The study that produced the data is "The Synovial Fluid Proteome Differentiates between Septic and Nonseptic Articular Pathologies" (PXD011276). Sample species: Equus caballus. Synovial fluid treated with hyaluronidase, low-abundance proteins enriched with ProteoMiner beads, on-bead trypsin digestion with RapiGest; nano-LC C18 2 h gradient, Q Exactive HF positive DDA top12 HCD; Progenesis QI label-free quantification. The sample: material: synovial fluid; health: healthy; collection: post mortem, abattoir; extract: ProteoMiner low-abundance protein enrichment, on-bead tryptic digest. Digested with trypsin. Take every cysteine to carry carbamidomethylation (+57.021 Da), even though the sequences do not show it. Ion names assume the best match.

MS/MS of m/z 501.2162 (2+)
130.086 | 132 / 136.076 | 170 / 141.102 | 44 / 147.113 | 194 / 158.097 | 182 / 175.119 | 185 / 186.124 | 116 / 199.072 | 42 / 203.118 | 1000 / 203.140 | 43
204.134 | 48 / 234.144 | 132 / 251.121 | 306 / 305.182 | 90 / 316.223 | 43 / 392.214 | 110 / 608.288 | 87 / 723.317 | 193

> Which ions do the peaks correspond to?
y1-NH3 (130.086), y1 (147.113), y2 (234.144), a2 (251.121), y3 (305.182), y4 (392.214), y6 (608.288), y7 (723.317)

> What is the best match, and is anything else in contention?
FMDSESASK (0.99)

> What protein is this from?
IQ motif containing GTPase activating protein 2 (IQGAP2, F6V6L8), residues 504 to 512.

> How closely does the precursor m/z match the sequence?
Calc. m/z 501.2159, error +0.7 ppm.

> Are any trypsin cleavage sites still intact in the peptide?
Count: 0.

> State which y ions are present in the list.
y1, y2, y3, y4, y6 and y7.